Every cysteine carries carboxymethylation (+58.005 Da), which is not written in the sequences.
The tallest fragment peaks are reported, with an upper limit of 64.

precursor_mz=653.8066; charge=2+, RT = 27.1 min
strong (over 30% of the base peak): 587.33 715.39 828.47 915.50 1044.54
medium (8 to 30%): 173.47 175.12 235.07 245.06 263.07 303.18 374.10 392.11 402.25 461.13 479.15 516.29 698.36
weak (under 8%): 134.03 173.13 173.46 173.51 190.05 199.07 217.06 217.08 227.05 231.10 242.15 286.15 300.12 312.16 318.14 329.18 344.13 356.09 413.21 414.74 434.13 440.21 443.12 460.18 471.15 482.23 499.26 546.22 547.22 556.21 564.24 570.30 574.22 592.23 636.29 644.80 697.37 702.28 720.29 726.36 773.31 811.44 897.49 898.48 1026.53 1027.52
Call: CTESLQANVQR
Confidence: 0.99
Modifications: only the fixed ones
Calculated mass: 1305.5983 Da
Matched intensity: 87%
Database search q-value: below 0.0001
Measured neutral mass: 1305.599 Da
Annotation: y1 175.12; y2 303.18; y3 402.25; y4 516.29; y5 587.33; y6 715.39; y7 828.47; y7²⁺ 414.74; y8 915.50; y9 1044.54; b2 263.07; b3 392.11; b4 479.15; b5 592.23; b6 720.29; y2-NH3 286.15; y4-NH3 499.26; y5-NH3 570.30; y6-NH3 698.36; y7-NH3 811.44; y8-H2O 897.49; y8-NH3 898.48; y9-H2O 1026.53; y9-NH3 1027.52; b2-H2O 245.06; b3-H2O 374.10; b4-H2O 461.13; b5-H2O 574.22; b6-H2O 702.28; b7-H2O 773.31; a1 134.03; a2 235.07; a5 564.24; parent-H2O²⁺ 644.80; int. ES-H2O 199.07; int. ES 217.08; int. TE 231.10; int. LQ 242.15; int. SLQ 329.18

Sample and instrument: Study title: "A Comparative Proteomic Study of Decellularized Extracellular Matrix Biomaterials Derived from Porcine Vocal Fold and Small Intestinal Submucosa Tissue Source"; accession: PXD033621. Biological source: Sus scrofa. Sample conditions: material: vocal fold; treatment: decellularized. Enzyme: trypsin. The experiment used Orbitrap Fusion as its mass spectrometer.